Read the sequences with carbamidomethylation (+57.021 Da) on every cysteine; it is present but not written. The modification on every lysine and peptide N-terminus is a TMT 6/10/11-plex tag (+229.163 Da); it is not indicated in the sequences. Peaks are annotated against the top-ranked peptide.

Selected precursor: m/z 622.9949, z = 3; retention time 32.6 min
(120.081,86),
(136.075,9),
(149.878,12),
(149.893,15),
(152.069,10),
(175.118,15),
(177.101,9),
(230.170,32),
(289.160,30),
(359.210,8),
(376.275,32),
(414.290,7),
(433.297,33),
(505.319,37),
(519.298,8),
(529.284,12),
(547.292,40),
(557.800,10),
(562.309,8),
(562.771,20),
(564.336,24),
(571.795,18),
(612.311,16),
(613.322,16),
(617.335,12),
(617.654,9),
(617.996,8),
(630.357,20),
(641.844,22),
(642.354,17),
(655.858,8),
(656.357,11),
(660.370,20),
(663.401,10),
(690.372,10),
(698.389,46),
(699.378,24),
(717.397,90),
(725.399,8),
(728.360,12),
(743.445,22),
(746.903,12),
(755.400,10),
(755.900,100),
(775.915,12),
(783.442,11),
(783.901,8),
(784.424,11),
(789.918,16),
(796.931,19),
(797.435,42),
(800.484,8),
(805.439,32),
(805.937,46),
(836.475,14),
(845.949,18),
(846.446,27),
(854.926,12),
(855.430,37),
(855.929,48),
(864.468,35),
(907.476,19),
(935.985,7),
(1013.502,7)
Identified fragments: 175.12 = y1 +R, 289.16 = y2 +N, 612.31 = y5 +PPE, 725.40 = y6 +I, 562.77 = y9^2 +FTE[Cation:Na], 783.90 = y13^2, 414.29 = b2 +AI, 743.45 = b5 +LSE, 120.08 = immonium F, 230.17 = tag ion
Possible peptides:
  AILSEFTEIPPENR plus a sodium ion in place of a proton (+21.982 Da), site not determined (0.30)
Precursor neutral mass: 1865.963 Da

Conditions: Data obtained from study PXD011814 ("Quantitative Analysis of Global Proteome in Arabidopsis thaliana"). The sample analysed here came from Arabidopsis thaliana. Proteins were cut into peptides with trypsin. Spectra were acquired by HCD fragmentation; the instrument was Q Exactive.